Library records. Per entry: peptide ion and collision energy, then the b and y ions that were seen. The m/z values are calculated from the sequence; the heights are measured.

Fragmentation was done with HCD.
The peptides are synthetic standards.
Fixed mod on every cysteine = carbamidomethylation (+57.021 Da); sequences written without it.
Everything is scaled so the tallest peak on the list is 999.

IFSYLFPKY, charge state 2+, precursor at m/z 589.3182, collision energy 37
[1064.545, 60] = y8;[917.477, 140] = y7;[830.445, 40] = y6;[667.381, 50] = y5;[554.297, 250] = y4;
[511.255, 70] = b4;[407.229, 999] = y3;[348.192, 50] = b3;[310.176, 290] = y2;[261.160, 220] = b2;
[182.081, 20] = y1

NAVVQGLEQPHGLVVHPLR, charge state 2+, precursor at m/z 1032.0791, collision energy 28
[1679.934, 250] = y15;[1678.902, 70] = b16;[1551.875, 250] = y14;[1442.775, 90] = b14;[1381.770, 220] = y12;
[1252.727, 360] = y11;[1124.669, 999] = y10;[890.005, 380] = y16 2+;[840.471, 280] = y15 2+;[811.431, 210] = b8;
[776.441, 210] = y14 2+;[720.452, 180] = y6;[621.383, 290] = y5;[569.304, 70] = b6;[522.315, 519] = y4;
[512.283, 60] = b5;[385.256, 769] = y3;[384.224, 260] = b4;[285.156, 689] = b3;[186.087, 70] = b2;
[175.119, 210] = y1

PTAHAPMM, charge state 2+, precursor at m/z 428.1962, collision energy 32
[758.332, 30] = y7;[706.334, 80] = b7;[586.248, 20] = y5;[575.294, 70] = b6;[478.241, 999] = b5;
[449.189, 50] = y4;[407.204, 260] = b4;[378.152, 180] = y3;[353.671, 20] = b7 2+;[288.150, 310] = b6 2+;
[281.099, 140] = y2;[270.145, 40] = b3;[239.624, 210] = b5 2+;[204.106, 40] = b4 2+;[199.108, 40] = b2;
[150.058, 340] = y1

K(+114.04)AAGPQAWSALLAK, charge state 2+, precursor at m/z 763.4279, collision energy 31
[1283.711, 280] = y13;[1212.674, 999] = y12;[1195.622, 180] = b11;[1141.636, 629] = y11;[1084.615, 370] = y10;
[1082.538, 130] = b10;[924.469, 170] = b8;[859.504, 150] = y8;[788.466, 200] = y7;[738.389, 170] = b7;
[602.387, 190] = y6;[541.773, 120] = b10 2+;[444.318, 90] = y4;[442.241, 250] = b4;[385.219, 649] = b3;
[331.234, 200] = y3;[314.182, 490] = b2;[218.150, 330] = y2;[147.113, 210] = y1

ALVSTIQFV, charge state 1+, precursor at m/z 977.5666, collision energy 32
[860.488, 151] = b8;[713.419, 81] = b7;[694.377, 35] = y6;[585.361, 151] = b6;[472.277, 349] = b5;
[393.213, 209] = y3;[371.229, 174] = b4;[284.197, 999] = b3;[265.155, 116] = y2;[185.128, 767] = b2;
[118.086, 209] = y1

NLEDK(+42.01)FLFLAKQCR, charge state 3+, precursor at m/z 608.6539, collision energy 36
[1352.751, 20] = y10;[1182.645, 360] = y9;[1035.577, 589] = y8;[922.493, 999] = y7;[855.456, 20] = y13 2+;
[798.914, 180] = y12 2+;[775.424, 719] = y6;[734.392, 170] = y11 2+;[676.879, 160] = y10 2+;[662.340, 839] = y5;
[591.826, 210] = y9 2+;[591.303, 400] = y4;[518.292, 160] = y8 2+;[463.208, 310] = y3;[461.750, 170] = y7 2+;
[388.216, 80] = y6 2+;[357.177, 70] = b3;[335.150, 110] = y2;[331.674, 50] = y5 2+;[296.155, 30] = y4 2+;
[228.134, 190] = b2;[175.119, 90] = y1

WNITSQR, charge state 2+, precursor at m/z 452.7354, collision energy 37
[718.384, 859] = y6;[604.341, 759] = y5;[491.257, 999] = y4;[414.214, 10] = b3;[390.210, 420] = y3;
[303.178, 110] = y2;[301.130, 230] = b2;[175.119, 420] = y1

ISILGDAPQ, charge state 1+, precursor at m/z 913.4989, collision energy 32
[670.377, 20] = b7;[600.299, 30] = y6;[599.340, 30] = b6;[487.215, 10] = y5;[427.292, 30] = b4;
[315.166, 130] = y3;[314.207, 110] = b3;[244.129, 999] = y2;[201.123, 80] = b2;[147.076, 80] = y1